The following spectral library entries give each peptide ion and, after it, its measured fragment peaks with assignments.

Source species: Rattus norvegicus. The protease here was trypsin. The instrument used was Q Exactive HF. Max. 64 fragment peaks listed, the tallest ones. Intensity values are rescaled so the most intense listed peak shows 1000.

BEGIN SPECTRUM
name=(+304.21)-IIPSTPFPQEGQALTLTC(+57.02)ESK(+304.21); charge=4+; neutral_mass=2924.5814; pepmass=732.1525
#MZ	Intensity	label
115.087	36
119.081	53
167.081	37
187.144	57	int. LT-28
215.139	49	int. LT
217.133	137	int. PF-28
226.118	146	int. PQ
245.128	47	int. PF
250.119	68
262.085	93	int. TC(+57.02)
268.129	54
268.165	36
290.080	53	int. C(+57.02)E
305.214	54	intact tag
355.161	158	int. PQE
390.303	58	a1
412.182	46	int. PQEG
418.298	375	b1
429.209	52
451.320	289	y1
530.380	44
531.382	1000	b2
538.352	646	y2
540.241	124	int. PQEGQ
599.284	41	int. PFPQE
611.278	148	int. PQEGQA
628.435	45	b3
649.384	66	y3-18
667.394	388	y3
696.368	46
697.456	176	b4-18
715.467	148	b4
724.362	94
772.485	77
780.493	80
784.362	67
788.520	69	a5
798.504	422	b5-18
807.399	204
809.415	41	y4-18
816.514	585	b5
825.411	127
827.424	444	y4
855.399	113
910.459	53	y5-18
920.483	40
928.472	377	y5
968.483	46
1023.544	49	y6-18
1024.616	76
1032.641	73	a7
1039.542	50
1041.554	103	y6
1051.520	97
1060.636	359	b7
1069.533	54
1124.593	51	y7-18
1142.604	138	y7
1255.688	44	y8
1462.837	70
1634.885	39
1670.906	68	b13
1847.942	64	y14-18
1865.957	68	y14
END SPECTRUM
Chance of being right: 99%

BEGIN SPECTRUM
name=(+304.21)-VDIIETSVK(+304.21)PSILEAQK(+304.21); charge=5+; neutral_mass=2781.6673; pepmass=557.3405
#MZ	Intensity	label
110.071	218
120.081	79
136.076	56
146.060	57
157.097	48	int. PS-28
159.092	290
167.082	136	int. PS-18
185.092	170	int. PS
199.181	83
215.139	79	int. IE-28
230.170	101
233.180	67
243.134	106	int. IE
280.166	118	int. PSI-18
281.188	53
298.176	129	int. PSI
300.163	49
305.215	411	intact tag
388.288	440
404.282	101	b1
433.273	128
450.300	120
451.320	848	y1
452.283	117
461.305	193
490.294	65
518.307	54
519.310	914	b2
532.378	72	int. VK(+304.21)
560.373	73
562.352	271	y2-17
579.381	171	y2
580.362	291
588.404	145
599.318	114
604.399	89	a3
619.411	148	int. SVK(+304.21)
623.348	74
631.391	68
632.394	1000	b3
650.416	237	y3
670.356	72
693.447	203
720.458	129	int. TSVK(+304.21)
724.395	52
725.463	143
745.478	341	b4
751.388	58
752.390	515
779.457	162	y4
796.500	82
831.489	91
849.501	98
865.474	307
874.521	139	b5
892.542	96	y5
925.543	353
936.475	65
978.558	83
1026.580	83
1044.590	78	b7-18
1056.584	122
1575.958	111	b9-18
1593.971	99	b9
END SPECTRUM
Chance of being right: 99%